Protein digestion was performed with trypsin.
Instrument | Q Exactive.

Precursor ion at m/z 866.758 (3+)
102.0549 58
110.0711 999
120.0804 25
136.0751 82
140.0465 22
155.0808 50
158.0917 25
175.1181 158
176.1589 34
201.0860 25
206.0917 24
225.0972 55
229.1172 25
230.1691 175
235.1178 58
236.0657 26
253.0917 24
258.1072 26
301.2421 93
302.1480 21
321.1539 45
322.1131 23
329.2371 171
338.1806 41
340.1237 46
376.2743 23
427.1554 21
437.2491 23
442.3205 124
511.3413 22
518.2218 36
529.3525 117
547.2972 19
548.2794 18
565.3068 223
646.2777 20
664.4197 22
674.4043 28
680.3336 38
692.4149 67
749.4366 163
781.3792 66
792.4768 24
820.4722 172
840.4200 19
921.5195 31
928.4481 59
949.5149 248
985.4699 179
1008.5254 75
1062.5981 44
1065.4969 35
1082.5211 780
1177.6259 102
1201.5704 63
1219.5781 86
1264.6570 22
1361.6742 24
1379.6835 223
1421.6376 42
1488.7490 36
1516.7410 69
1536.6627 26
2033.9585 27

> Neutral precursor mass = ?
2597.252 Da, which is the difference m/z − 1.00728 multiplied by 3.

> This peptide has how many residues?
Residue count: 21.

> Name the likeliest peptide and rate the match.
[TMT6plex]-VLSYGAELDSDHPGFTDQVYR (99%)

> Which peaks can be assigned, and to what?
102.0549 immonium E | 110.0711 immonium H | 120.0804 immonium F | 136.0751 immonium Y | 155.0808 internal PG | 158.0917 y1-17 | 175.1181 y1 | 201.0860 internal AE | 225.0972 internal DH-28 | 229.1172 internal LD | 230.1691 cleaved tag | 235.1178 internal HP | 253.0917 internal DH | 258.1072 internal GAE | 301.2421 a1 | 302.1480 internal PGF | 321.1539 y2-17 | 322.1131 internal SDH-18 | 329.2371 b1 | 338.1806 y2 | 340.1237 internal SDH | 437.2491 y3 | 442.3205 b2 | 511.3413 b3-18 | 518.2218 internal PGFTD | 529.3525 b3 | 547.2972 y4-18 | 548.2794 y4-17 | 565.3068 y4 | 646.2777 internal PGFTDQ | 664.4197 a4 | 674.4043 b4-18 | 680.3336 y5 | 692.4149 b4 | 749.4366 b5 | 781.3792 y6 | 792.4768 a6 | 820.4722 b6 | 921.5195 a7 | 928.4481 y7 | 949.5149 b7 | 985.4699 y8 | 1062.5981 b8 | 1065.4969 y9-17 | 1082.5211 y9 | 1177.6259 b9 | 1201.5704 y10-18 | 1219.5781 y10 | 1264.6570 b10 | 1361.6742 b11-18 | 1379.6835 b11 | 1421.6376 y12 | 1488.7490 a12 | 1516.7410 b12 | 1536.6627 y13 | 2033.9585 b17